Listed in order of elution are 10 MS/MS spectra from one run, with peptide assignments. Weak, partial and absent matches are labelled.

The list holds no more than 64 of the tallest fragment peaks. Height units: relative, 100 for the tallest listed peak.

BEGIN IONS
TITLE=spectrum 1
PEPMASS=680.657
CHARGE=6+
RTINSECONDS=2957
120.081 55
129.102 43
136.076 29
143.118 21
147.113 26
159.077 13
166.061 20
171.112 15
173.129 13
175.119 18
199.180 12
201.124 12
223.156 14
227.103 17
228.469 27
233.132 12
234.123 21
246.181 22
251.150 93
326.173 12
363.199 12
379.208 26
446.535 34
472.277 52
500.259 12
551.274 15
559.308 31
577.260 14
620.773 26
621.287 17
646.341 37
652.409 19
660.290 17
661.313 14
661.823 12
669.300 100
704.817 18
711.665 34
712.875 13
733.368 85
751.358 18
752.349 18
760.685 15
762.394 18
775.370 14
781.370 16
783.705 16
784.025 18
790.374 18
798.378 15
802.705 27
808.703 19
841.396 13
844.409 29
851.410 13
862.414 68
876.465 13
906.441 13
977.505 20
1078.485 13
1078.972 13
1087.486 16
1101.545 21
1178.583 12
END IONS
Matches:
#1 TPGDVLRLEDISKEPSDETDGSSAGLAPSNSGNSGHHSTR via the M+1 peak	60%
Annotation:
  171.112 a2
  175.119 y1
  363.199 y3
  446.535 y13^3+
  500.259 y4
  577.260 y11^2+
  620.773 y12^2+
  660.290 y13-H2O^2+
  669.300 y13^2+
  704.817 y14^2+
  781.370 y7

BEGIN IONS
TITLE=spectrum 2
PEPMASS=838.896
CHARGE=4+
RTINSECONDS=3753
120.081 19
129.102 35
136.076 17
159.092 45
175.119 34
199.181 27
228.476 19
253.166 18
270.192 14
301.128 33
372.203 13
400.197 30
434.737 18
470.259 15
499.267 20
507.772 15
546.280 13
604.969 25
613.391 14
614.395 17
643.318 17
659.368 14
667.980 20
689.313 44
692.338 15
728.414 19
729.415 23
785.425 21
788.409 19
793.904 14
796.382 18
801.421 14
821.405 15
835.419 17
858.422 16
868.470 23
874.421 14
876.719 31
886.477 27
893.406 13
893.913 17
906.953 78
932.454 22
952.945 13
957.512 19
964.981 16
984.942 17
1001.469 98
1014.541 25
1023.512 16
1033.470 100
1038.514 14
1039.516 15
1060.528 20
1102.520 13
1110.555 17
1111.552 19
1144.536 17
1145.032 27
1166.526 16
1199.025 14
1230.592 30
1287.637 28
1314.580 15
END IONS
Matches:
#1 LRPFVDGTAGASDPPC(+31.99)VRGMDSCSLEIANWR	50%
#2 LRPFVDGTAGASDPPCVRGMDSC(+31.99)SLEIANWR	25%
#3 LRPFVDGTAGASDPPCVRGM(+31.99)DSCSLEIANWR	5%
Annotation, assuming the first:
  120.081 imm. F
  159.092 imm. W
  175.119 y1
  253.166 b2-NH3
  270.192 b2
  301.128 NW internal
  434.737 b8-H2O^2+
  470.259 b9-H2O^2+
  499.267 b10-NH3^2+
  507.772 b10^2+
  546.280 y4
  613.391 b5
  659.368 y5
  689.313 y18^3+
  728.414 b6
  785.425 b7
  788.409 y6
  858.422 b17^2+
  868.470 b8-H2O
  886.477 b8
  957.512 b9
  964.981 b19^2+
  984.942 y17^2+
  1014.541 b10
  1033.470 y18^2+
  1287.637 b13

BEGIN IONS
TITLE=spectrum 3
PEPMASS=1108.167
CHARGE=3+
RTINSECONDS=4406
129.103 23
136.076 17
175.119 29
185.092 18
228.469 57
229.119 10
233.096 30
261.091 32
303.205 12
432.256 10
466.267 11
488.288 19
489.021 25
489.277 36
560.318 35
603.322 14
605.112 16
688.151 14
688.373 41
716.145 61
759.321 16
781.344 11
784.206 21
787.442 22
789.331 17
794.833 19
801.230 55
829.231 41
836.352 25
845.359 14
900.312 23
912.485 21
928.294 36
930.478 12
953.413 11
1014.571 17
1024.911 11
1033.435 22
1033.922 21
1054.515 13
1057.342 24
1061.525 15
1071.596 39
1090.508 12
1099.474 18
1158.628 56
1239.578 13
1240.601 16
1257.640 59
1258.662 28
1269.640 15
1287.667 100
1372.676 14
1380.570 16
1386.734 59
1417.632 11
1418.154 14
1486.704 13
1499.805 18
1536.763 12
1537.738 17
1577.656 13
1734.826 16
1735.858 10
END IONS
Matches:
#1 EM(+15.99)IDPD(-18.01)KFCSLCHATFNDPVMAQQHYVGK	10%
#2 EM(+15.99)ID(-18.01)PDKFCSLCHATFNDPVMAQQHYVGK	10%
#3 E(-18.01)M(+15.99)IDPDKFCSLCHATFNDPVMAQQHYVGK	5%
#4 EM(+15.99)IDPDKFCS(-18.01)LCHATFNDPVMAQQHYVGK	5%
Annotation, assuming the first:
  129.103 y1-H2O
  136.076 imm. Y
  303.205 y3
  466.267 y4
  603.322 y5
  759.321 b13^2+
  794.833 b14^2+
  836.352 b15-H2O^2+
  845.359 b15^2+
  930.478 y8
  1024.911 b18-NH3^2+
  1033.435 b18^2+
  1061.525 y9
  1239.578 y22-H2O^2+
  1240.601 y11-NH3
  1257.640 y11
  1372.676 y12
  1380.570 b12
  1486.704 y13
  1734.826 y15

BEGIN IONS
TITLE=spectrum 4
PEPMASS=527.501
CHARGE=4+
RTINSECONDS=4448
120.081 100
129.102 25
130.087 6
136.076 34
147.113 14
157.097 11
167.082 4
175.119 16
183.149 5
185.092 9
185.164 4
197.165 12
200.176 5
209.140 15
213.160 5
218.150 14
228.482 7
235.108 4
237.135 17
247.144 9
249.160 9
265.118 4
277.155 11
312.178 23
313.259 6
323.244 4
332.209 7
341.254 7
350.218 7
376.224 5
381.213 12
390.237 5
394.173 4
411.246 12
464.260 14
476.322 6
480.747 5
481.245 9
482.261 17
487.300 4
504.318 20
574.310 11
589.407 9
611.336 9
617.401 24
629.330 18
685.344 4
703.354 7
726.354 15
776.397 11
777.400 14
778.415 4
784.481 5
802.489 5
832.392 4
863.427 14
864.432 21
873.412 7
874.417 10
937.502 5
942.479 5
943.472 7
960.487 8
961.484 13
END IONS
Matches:
#1 HVINFDLPSDIEEYVHR with an aluminium ion in place of three protons (+23.958 Da); the site is not settled	90%
Annotation:
  120.081 imm. F
  136.076 imm. Y
  157.097 PS-CO internal
  167.082 PS-H2O internal
  175.119 y1
  185.092 PS internal
  185.164 VI-CO internal
  209.140 a2
  213.160 VI internal
  237.135 b2
  312.178 y2
  332.209 b3-H2O
  350.218 b3
  411.246 y3
  464.260 b4
  574.310 y4
  611.336 b5
  685.344 y5-H2O
  703.354 y5
  726.354 b6
  832.392 y6

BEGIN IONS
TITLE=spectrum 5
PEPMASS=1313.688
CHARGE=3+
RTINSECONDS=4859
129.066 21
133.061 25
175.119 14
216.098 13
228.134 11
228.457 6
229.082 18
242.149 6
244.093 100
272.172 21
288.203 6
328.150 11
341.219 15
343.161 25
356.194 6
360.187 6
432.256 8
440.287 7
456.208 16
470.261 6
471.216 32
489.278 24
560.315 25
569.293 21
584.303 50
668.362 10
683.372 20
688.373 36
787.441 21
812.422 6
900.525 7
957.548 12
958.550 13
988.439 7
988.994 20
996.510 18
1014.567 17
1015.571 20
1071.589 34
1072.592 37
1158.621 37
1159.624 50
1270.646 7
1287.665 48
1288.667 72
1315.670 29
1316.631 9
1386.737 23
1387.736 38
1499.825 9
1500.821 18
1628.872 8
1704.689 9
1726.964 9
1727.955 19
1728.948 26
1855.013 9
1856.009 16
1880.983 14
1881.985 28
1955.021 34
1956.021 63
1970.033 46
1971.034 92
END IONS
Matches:
#1 QLVVVLCERSQLQDLVEFPYVN(+0.98)LHNEVVGIIESR	25%
Annotation:
  175.119 y1
  242.149 b2
  341.219 b3
  440.287 b4
  683.372 y12^2+
  1287.665 b22^2+
  1970.033 prec^2+

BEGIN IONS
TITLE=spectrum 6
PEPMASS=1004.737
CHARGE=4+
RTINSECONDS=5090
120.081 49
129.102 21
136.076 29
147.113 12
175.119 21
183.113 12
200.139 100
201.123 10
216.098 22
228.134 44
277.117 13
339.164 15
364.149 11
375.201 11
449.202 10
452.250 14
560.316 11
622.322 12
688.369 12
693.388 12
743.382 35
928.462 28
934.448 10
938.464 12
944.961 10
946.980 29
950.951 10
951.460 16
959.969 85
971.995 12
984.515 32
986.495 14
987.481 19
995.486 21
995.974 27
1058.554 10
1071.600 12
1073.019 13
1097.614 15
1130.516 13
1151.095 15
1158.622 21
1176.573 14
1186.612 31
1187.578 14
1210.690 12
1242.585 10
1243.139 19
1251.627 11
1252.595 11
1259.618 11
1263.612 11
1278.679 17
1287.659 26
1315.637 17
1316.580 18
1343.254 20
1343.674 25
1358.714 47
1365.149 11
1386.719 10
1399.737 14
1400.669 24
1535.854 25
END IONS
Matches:
#1 NIFESFVDYVAVEQLDGDNKYDAGEHGLQEAEKGVK via the M+2 peak	60%
Annotation:
  120.081 imm. F
  129.102 y1-H2O
  136.076 imm. Y
  147.113 y1
  200.139 a2
  228.134 b2
  364.149 FES internal
  375.201 b3
  449.202 SFVD internal
  743.382 y7-NH3
  1073.019 y20^2+
  1130.516 y21^2+
  1242.585 y23-NH3^2+
  1315.637 y24^2+
  1365.149 y25^2+
  1400.669 y26^2+

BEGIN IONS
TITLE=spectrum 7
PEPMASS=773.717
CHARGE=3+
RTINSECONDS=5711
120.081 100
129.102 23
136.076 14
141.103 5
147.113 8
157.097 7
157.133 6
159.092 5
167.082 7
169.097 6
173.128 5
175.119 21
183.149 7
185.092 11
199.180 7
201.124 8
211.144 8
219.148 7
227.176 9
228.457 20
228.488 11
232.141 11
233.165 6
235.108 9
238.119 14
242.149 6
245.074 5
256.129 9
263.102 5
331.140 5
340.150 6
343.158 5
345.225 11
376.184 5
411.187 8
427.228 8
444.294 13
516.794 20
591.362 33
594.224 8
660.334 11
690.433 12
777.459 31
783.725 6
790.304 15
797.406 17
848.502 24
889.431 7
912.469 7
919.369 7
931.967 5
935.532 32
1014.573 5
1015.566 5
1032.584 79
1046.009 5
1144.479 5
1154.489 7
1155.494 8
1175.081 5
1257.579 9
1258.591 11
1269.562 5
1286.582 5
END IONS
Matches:
#1 GGFSFGNVEPASLPSASVFVLGR plus an aluminium ion in place of three protons (+23.958 Da), site not determined	90%
Annotation:
  120.081 imm. F
  141.103 PA-CO internal
  157.097 PS-CO internal
  167.082 PS-H2O internal
  169.097 PA internal
  173.128 SL-CO internal
  175.119 y1
  183.149 LP-CO internal
  185.092 PS internal
  201.124 SL internal
  211.144 LP internal
  232.141 y2
  235.108 FS internal
  238.119 PAS-H2O internal
  256.129 PAS internal
  331.140 b4-H2O
  345.225 y3
  444.294 y4
  516.794 y10^2+
  591.362 y5
  690.433 y6
  777.459 y7
  848.502 y8
  912.469 y18^2+
  935.532 y9
  1014.573 y10-H2O
  1015.566 y10-NH3
  1032.584 y10
  1269.562 b13-H2O

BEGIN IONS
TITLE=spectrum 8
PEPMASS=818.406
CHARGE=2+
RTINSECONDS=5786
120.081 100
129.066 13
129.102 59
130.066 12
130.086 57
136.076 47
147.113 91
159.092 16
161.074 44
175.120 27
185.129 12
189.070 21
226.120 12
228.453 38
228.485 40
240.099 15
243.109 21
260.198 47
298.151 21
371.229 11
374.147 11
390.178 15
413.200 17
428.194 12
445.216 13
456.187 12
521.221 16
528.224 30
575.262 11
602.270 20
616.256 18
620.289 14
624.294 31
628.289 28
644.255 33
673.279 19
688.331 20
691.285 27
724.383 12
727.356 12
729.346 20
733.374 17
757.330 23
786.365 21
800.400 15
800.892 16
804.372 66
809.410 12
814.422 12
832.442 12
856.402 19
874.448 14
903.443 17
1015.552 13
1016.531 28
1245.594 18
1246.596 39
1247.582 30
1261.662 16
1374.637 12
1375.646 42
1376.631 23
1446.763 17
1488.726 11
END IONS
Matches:
#1 GMGGAFVLVLYDEIK and an aluminium ion in place of three protons (+23.958 Da), position not fixed by the fragments	45%
#2 GMGGAFVLVLYDELK + an aluminium ion in place of three protons (+23.958 Da) (site open)	45%
Annotation, assuming the first:
  120.081 imm. F
  129.066 GA internal
  129.102 y1-H2O
  130.086 y1-NH3
  136.076 imm. Y
  147.113 y1
  161.074 a2
  189.070 b2
  260.198 y2
  371.229 y3-H2O
  374.147 b5
  521.221 b6
  528.224 y4
  602.270 b7-H2O
  620.289 b7
  673.279 y5-H2O
  691.285 y5
  724.383 y13^2+
  733.374 b8
  786.365 y6-H2O
  804.372 y6
  809.410 prec-H2O^2+
  814.422 b9-H2O
  832.442 b9
  903.443 y7
  1016.531 y8
  1247.582 b12
  1376.631 b13

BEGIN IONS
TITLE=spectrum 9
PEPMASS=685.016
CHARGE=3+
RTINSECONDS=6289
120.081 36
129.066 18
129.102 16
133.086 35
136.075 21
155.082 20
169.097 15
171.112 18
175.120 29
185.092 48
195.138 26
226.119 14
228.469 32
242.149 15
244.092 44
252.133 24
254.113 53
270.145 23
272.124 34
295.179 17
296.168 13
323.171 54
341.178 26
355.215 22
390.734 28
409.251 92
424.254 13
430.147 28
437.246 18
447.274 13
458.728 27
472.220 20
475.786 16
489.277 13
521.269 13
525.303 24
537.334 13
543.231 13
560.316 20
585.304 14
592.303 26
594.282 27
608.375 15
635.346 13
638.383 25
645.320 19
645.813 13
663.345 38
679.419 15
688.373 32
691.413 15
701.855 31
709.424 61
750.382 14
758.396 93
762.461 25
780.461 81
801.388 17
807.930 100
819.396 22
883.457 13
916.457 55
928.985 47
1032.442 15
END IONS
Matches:
#1 TPALAALAALGAPGPAPTAASS(+79.97)P	80%
#2 TPALAALAALGAPGPAPTAAS(+79.97)SP	5%
Annotation, assuming the first:
  171.112 a2
  185.092 y2-H3PO4
  226.119 GAP internal
  242.149 a3
  252.133 b3-H2O
  270.145 b3
  272.124 y3-H3PO4
  323.171 APGP internal
  424.254 PALAA internal
  521.269 PGPAPT internal
  525.303 b6
  638.383 b7
  691.413 b8-H2O
  709.424 b8
  780.461 b9
  1032.442 y11

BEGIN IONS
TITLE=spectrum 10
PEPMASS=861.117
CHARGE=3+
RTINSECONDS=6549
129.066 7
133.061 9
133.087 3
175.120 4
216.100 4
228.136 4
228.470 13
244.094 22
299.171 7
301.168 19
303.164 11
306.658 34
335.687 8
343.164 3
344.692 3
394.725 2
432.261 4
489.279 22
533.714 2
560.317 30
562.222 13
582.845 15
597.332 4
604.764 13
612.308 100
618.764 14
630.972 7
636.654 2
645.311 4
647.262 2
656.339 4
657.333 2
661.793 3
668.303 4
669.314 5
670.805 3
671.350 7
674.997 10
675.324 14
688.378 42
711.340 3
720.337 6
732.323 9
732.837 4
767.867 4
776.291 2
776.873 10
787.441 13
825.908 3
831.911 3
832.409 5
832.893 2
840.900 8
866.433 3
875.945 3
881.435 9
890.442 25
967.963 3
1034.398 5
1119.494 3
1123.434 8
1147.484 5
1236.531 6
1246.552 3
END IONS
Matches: no confident match

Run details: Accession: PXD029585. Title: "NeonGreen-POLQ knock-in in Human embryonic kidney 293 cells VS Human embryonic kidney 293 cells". Source organism: Homo sapiens. Nuclear extracts (5 mg) immunoprecipitated with mNeonGreen-Trap magnetic agarose beads, on-bead trypsin/LysC digestion, C18 StageTip desalting; label-free nanoLC-MS/MS on Orbitrap Exploris 480. Recorded for this sample: strain: HEK-293T; material: nuclear extract; extract: mNeonGreen-Trap immunoprecipitation. Protease for the digest: trypsin. The instrument in this experiment was Orbitrap Exploris 480; ions were fragmented by HCD.